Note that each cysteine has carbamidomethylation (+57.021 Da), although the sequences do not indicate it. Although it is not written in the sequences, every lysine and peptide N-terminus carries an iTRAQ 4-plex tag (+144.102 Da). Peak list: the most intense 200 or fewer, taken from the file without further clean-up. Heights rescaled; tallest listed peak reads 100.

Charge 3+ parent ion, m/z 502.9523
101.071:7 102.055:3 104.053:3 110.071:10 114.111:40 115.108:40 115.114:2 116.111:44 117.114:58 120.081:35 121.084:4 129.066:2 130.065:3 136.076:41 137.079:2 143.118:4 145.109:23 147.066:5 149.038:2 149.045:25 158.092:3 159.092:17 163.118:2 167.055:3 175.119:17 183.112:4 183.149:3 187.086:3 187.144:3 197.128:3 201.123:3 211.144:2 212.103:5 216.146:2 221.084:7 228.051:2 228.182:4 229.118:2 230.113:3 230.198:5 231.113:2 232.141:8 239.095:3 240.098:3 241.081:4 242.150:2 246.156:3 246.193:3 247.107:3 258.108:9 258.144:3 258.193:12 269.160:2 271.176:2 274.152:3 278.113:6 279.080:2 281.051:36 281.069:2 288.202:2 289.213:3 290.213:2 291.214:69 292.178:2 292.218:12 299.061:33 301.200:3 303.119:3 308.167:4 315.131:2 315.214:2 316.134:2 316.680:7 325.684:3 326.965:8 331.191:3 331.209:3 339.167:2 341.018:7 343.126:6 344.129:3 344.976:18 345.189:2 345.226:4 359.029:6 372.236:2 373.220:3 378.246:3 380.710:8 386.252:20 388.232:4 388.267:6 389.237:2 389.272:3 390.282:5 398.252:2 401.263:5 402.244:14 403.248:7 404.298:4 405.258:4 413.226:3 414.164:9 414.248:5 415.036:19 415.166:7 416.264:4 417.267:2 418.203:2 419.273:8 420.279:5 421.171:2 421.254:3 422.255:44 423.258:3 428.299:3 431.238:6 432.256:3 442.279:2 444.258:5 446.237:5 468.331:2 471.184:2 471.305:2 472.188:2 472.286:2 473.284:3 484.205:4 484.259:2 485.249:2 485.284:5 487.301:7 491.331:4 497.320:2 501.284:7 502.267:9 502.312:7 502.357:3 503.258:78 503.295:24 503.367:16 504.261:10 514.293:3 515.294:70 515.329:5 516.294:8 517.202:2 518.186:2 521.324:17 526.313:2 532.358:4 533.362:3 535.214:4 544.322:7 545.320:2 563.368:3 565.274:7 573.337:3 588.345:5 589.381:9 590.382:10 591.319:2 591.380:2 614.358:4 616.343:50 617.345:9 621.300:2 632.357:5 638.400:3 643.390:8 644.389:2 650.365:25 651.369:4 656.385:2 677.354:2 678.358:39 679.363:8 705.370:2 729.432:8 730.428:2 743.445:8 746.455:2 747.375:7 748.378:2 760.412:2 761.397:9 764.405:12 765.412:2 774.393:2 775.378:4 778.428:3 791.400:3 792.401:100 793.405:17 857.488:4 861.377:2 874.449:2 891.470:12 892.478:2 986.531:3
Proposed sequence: SVGDLLQEVMK
Match confidence: secure, 99%
Error: -1.1 ppm; Backbone bonds with an ion: 9 of 10; Peptide ends: one end was not made by the enzyme
Peak labels:
- 101.071: imm(Q)
- 102.055: imm(E)
- 104.053: imm(M)
- 114.111: tag reporter
- 115.108: tag reporter
- 115.114: tag reporter
- 116.111: tag reporter
- 117.114: tag reporter
- 145.109: whole tag
- 232.141: b1
- 291.214: y1
- 292.218: y1 M+1
- 316.680: y4-H2O(2+)
- 325.684: y4(2+)
- 331.209: b2
- 380.710: y5-H2O(2+)
- 388.232: b3
- 389.237: b3 M+1
- 422.255: y2
- 423.258: y2 M+1
- 485.249: b4-H2O
- 521.324: y3
- 588.345: a5
- 616.343: b5
- 617.345: b5 M+1
- 632.357: y4-H2O
- 650.365: y4
- 651.369: y4 M+1
- 729.432: b6
- 760.412: y5-H2O
- 761.397: y5-NH3
- 778.428: y5
- 857.488: b7
- 986.531: b8

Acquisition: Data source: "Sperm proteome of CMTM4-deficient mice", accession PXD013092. Sample source (organism): Mus musculus. Proteins were subjected to digestion with trypsin. Mass spectrometer used: Q Exactive.